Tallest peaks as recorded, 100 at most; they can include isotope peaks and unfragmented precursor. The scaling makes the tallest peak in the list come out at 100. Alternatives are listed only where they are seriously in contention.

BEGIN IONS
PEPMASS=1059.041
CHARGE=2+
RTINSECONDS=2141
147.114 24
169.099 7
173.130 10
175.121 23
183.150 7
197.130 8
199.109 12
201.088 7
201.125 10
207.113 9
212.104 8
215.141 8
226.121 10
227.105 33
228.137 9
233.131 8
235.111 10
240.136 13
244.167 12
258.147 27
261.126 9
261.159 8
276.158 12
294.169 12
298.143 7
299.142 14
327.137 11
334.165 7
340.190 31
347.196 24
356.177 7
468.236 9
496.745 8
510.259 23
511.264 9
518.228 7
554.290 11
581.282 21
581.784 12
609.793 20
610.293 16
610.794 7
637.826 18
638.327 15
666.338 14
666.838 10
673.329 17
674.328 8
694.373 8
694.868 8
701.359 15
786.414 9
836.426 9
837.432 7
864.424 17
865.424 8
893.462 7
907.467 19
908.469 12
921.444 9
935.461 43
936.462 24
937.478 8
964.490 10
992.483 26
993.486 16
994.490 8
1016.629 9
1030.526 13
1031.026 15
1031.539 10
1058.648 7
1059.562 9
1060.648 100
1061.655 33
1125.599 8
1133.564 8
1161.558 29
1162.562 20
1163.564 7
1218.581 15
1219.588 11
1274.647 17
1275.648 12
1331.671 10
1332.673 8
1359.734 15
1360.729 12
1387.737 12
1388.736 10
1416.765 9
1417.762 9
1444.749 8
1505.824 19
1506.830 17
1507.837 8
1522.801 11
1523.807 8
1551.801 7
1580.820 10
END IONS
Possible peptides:
- RHPYFYAPE[Carbamidomethyl]LLYYAEK (confidence 55%)
- none of these (confidence 45%)
Neutral mass: 2116.067 Da
Annotation:
147.114 → y1+
276.158 → y2+
347.196 → y3+
510.259 → y4+
673.329 → y5+
786.414 → y6+
294.169 → b2+
554.290 → b4+
701.359 → b5+
864.424 → b6+
935.461 → b7+
1218.581 → b9+
609.793 → b9++
1331.671 → b10+
666.338 → b10++
1444.749 → b11+
258.147 → y2-H2O+
836.426 → a6+
907.467 → a7+
1416.765 → a11+
511.264 → internal LYYA
518.228 → internal YAPE[Carbamidomethyl]
610.293 → b9++ iso1
610.794 → b9++ iso2
666.838 → b10++ iso1
674.328 → y5+ iso1
837.432 → a6+ iso1
865.424 → b6+ iso1
908.469 → a7+ iso1
936.462 → b7+ iso1
1219.588 → b9+ iso1
1332.673 → b10+ iso1
1417.762 → a11+ iso1

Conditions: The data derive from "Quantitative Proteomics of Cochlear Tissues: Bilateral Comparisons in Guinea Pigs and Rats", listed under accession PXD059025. Organisms in this study: Rattus norvegicus and Cavia porcellus. Enzyme used for proteolysis: trypsin. Measured on Q Exactive (HCD).